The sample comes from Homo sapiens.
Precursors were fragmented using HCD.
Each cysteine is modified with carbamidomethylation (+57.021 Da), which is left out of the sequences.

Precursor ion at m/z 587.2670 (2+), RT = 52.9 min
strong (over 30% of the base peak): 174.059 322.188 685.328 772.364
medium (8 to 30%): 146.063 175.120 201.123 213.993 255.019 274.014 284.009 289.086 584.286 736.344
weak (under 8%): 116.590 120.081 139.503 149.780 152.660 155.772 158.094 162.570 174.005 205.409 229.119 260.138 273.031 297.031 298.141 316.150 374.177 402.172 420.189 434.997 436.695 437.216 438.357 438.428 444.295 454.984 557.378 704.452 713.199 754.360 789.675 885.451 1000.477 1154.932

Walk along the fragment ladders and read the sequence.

Converting the precursor at m/z 587.2670 (2+) to neutral mass gives 1172.519 Da.

Reading the y ions from the C-terminus, with water plus a proton (19.018) as the start:
y1 175.120: +156.102 = R
y2 322.188: +147.068 = F
y3 437.216: +115.028 = D
y4 584.286: +147.070 = F
y5 685.328: +101.042 = T
y6 772.364: +87.036 = S
y7 885.451: +113.087 = L/I
y8 1000.477: +115.026 = D
Spacing between the final y ion and MH+: 173.05 = M with the terminal +42.01

The b series is read from the N-terminus and starts from a proton (1.007):
b1 174.059: +173.052 = M with the terminal +42.01
b2 289.086: +115.027 = D
b3 402.172: +113.086 = L/I

Answer: the peptide is (+42.01)-MDLSTFDFR, with calculated mass 1172.517 Da. Caveat: nothing in these steps tells L from I.

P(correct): 0.99
Marked peaks: 120.081 = imm. F | 146.063 = a1 | 158.094 = y1-17 | 174.059 = b1 | 175.120 = y1 | 201.123 = int. LS | 229.119 = int. DL | 289.086 = b2 | 298.141 = int. DLS-18 | 316.150 = int. DLS | 322.188 = y2 | 374.177 = a3 | 402.172 = b3 | 420.189 = y3-17 | 437.216 = y3 | 584.286 = y4 | 685.328 = y5 | 754.360 = y6-18 | 772.364 = y6 | 885.451 = y7 | 1000.477 = y8